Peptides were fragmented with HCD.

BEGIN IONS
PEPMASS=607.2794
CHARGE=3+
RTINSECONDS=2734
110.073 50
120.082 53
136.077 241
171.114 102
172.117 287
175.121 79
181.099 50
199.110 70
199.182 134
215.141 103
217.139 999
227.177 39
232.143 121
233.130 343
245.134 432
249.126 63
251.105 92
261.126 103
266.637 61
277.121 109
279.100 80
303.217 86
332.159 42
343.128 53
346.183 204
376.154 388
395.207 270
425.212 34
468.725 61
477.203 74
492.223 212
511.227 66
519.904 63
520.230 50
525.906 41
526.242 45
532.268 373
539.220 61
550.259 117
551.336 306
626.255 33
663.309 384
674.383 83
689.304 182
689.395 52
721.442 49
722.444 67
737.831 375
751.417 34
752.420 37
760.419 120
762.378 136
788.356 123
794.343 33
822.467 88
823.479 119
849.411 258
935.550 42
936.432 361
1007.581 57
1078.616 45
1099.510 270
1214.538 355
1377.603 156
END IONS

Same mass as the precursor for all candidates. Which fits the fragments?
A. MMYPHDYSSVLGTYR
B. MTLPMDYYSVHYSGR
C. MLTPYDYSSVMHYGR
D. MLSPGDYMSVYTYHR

Answer: C, MLTPYDYSSVMHYGR.

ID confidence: 0.99
Fragment ions: immonium H 110.073; immonium Y 136.077; int. TP-CO 171.114; y1 175.121; int. TP-H2O 181.099; int. TP 199.110; int. LT 215.141; a2 217.139; y2 232.143; int. PY-CO 233.130; b2 245.134; int. YS 251.105; int. PY 261.126; y4++ 266.637; int. YD 279.100; y5++ 332.159; b3 346.183; int. PYD 376.154; y3 395.207; y7++ 425.212; y8++ 468.725; int. TPYD 477.203; y12+++ 492.223; y13+++ 525.906; y13+++ isotope 526.242; y4 532.268; int. PYDY 539.220; y9++ 550.259; int. PYDYS 626.255; y5 663.309; y11++ 689.304; y12++ 737.831; y6 762.378; y13++ 788.356; y7 849.411; y9 1099.510; y10 1214.538; y11 1377.603